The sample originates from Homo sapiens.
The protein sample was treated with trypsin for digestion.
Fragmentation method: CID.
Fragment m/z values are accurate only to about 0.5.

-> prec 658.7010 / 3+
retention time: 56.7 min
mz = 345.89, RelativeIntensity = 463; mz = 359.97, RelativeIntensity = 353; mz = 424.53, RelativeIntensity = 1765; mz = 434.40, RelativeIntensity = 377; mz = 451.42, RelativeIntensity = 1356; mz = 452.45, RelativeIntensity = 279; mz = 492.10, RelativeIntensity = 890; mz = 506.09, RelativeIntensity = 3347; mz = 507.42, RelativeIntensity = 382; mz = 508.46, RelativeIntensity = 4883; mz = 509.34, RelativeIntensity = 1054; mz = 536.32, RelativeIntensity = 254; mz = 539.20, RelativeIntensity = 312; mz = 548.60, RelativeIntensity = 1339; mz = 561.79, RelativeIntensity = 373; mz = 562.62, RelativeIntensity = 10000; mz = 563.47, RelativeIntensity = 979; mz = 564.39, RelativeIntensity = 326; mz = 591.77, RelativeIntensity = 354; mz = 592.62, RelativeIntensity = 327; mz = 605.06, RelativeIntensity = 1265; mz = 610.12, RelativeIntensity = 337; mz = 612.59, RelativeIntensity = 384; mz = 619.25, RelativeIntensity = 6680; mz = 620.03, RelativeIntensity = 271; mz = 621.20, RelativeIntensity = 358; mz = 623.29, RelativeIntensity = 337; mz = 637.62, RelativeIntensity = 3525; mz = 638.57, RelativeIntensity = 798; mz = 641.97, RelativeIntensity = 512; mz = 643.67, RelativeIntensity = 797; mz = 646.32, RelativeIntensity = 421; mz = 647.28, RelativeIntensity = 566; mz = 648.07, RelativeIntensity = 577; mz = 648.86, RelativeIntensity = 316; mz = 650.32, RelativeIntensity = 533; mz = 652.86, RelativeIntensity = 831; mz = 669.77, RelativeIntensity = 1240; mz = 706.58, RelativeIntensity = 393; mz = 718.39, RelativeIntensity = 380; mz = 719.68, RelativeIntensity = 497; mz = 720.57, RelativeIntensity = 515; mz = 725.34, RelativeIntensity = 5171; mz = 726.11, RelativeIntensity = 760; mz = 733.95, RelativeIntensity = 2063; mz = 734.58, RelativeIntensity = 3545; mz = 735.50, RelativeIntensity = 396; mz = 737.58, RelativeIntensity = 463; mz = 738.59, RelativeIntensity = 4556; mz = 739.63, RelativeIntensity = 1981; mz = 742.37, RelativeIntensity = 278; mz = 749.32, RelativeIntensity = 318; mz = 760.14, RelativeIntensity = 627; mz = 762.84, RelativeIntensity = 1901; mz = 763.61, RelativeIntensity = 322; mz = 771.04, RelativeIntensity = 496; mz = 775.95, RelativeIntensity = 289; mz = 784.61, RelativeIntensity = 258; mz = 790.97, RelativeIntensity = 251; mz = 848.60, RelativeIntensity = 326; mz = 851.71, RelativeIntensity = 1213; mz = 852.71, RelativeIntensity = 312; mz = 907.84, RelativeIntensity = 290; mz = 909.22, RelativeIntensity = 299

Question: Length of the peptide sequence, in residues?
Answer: Residues: 11.

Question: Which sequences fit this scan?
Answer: [TMTpro]-EFHEYLITEGK[TMTpro]
P(correct): 99%

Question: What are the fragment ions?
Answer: b4^2+ = 424.53 | y1 = 451.42 | y1 M+1 = 452.45 | b5^2+ = 506.09 | y2 = 508.46 | y2 M+1 = 509.34 | b6^2+ = 562.62 | b7^2+ = 619.25 | y3 = 637.62 | y3 M+1 = 638.57 | parent-H2O^3+ = 652.86 | b8^2+ = 669.77 | y4-H2O = 720.57 | b9^2+ = 733.95 | y4 = 738.59 | y4 M+1 = 739.63 | b10^2+ = 762.84 | y10^2+ = 771.04 | y5 = 851.71 | y5 M+1 = 852.71